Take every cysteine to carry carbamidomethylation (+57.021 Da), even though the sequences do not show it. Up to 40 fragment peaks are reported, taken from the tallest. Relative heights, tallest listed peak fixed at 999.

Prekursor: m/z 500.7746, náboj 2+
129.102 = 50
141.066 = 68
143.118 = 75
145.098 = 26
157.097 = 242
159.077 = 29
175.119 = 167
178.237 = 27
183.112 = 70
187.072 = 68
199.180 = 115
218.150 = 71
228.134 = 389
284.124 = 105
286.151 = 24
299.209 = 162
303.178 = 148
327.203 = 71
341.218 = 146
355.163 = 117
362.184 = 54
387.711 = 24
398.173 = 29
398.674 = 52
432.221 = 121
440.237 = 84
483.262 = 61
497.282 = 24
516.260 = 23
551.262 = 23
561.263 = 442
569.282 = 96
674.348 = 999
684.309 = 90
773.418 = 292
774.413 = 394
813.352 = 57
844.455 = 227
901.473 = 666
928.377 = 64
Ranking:
* VGAVLEEGAR (very strong)
Modifications: none
Elemental formula: C42H73N13O15
Calculated monoisotopic mass: 999.5349 Da
Matched intensity: 71%
Bonds covered: 8 of 9
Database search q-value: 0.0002
From protein: Dystrophin-like (LOC113506467, A0A7E5WY61)
Location: 381-390
Residues whose order the peaks leave open: G8-A9
Peak assignments: y1 175.12, y3 303.18, y4 432.22, y5 561.26, y6 674.35, y7 773.42, y8 844.46, y9 901.47, b2 157.10, b3 228.13, b4 327.20, y3-NH3 286.15, a2 129.10, a4 299.21, int EG-CO 159.08, int EG 187.07, int GAVL 341.22

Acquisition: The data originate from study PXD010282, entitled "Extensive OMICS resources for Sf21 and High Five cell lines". Organisms in this study: Spodoptera frugiperda and Trichoplusia ni. Sample details: strain: High Five; material: cells; extract: tryptic peptides, high pH reversed-phase prefractionated; method: MaxQuant Andromeda peak list, HCD FTMS. enzyme=trypsin. Charge deconvolution was applied to those fragments whose charge was readable.